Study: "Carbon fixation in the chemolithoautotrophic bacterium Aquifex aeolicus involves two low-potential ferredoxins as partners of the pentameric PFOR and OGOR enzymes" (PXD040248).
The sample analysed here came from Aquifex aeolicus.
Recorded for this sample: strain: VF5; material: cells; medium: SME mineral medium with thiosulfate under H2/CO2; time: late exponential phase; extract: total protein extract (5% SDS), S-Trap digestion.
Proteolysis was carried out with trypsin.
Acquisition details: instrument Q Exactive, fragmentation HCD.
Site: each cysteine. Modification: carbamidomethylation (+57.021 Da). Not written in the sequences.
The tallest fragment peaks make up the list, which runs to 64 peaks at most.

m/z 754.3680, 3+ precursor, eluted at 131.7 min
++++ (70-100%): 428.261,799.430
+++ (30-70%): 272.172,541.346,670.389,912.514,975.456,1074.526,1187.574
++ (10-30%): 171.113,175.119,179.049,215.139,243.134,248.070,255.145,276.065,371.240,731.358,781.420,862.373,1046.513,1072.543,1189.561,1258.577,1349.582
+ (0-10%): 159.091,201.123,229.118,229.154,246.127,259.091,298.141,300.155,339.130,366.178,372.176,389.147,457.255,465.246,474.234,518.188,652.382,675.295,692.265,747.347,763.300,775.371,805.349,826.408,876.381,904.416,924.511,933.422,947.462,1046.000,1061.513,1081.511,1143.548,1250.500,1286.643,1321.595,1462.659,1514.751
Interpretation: VAEFYHDLVN(deam)CIEELGVPR, probability 99%
Chemical formula: C101H153N25O32S | Precursor error: -0.6 ppm | Bonds covered: 17 of 18 | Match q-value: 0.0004 | Protein match: Succinyl-CoA ligase alpha subunit (sucD1, O67729) | Organism: Aquifex aeolicus | Residues the ladder does not order: F4-Y5
Interpreted peaks: 171.113 [b2], 175.119 [y1], 201.123 [internal-DL-28], 215.139 [internal-IE-28], 229.118 [internal-DL], 243.134 [internal-IE], 248.070 [internal-N(deam)C-28], 255.145 [y2-17], 259.091 [internal-EE], 272.172 [y2], 276.065 [internal-N(deam)C], 300.155 [b3], 366.178 [internal-HDL], 371.240 [y3], 372.176 [internal-IEE], 389.147 [internal-N(deam)CI], 428.261 [y4], 465.246 [internal-HDLV], 518.188 [internal-N(deam)CIE], 541.346 [y5], 652.382 [y6-18], 670.389 [y6], 675.295 [b11^2], 747.347 [b6], 781.420 [y7-18], 799.430 [y7], 826.408 [y14^2], 862.373 [b7], 912.514 [y8], 947.462 [a8], 975.456 [b8], 1046.000 [y17^2], 1072.543 [y9], 1074.526 [b9], 1081.511 [y18^2], 1187.574 [y10], 1189.561 [b10], 1286.643 [y11], 1321.595 [a11], 1349.582 [b11], 1462.659 [b12], 1514.751 [y13]